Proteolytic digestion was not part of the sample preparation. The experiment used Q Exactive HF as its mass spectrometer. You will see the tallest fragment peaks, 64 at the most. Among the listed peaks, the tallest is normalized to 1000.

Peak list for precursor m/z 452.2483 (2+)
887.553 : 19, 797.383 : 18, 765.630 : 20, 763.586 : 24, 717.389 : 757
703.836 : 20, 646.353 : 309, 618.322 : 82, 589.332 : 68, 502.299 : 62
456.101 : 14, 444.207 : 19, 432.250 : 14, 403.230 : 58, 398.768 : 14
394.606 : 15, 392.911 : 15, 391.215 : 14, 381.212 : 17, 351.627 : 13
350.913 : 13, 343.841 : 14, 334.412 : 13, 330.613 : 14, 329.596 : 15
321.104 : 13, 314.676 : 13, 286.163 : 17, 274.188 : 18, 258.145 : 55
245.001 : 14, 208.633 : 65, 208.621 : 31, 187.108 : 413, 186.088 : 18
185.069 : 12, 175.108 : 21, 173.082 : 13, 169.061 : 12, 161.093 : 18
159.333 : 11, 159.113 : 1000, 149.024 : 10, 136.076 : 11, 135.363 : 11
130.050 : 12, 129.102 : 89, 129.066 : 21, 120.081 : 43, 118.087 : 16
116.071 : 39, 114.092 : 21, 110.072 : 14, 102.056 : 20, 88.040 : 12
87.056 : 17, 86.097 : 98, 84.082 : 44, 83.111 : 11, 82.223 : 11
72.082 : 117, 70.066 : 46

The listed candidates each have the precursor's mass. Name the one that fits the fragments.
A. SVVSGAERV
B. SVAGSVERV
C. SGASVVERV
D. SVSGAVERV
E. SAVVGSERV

B, namely SVAGSVERV. Matched b and y ions per candidate: 6 for A, 9 for B, 4 for C, 6 for D and 5 for E.

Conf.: almost certain
Peak labels:
immonium V: 72.082
immonium E: 102.056
y1: 118.087
int AG: 129.066
a2: 159.113
b2: 187.108
b3: 258.145
y2: 274.188
y5-H2O 2+: 286.163
y6-H2O 2+: 314.676
y3: 403.230
y4: 502.299
y5: 589.332
y6: 646.353
y7: 717.389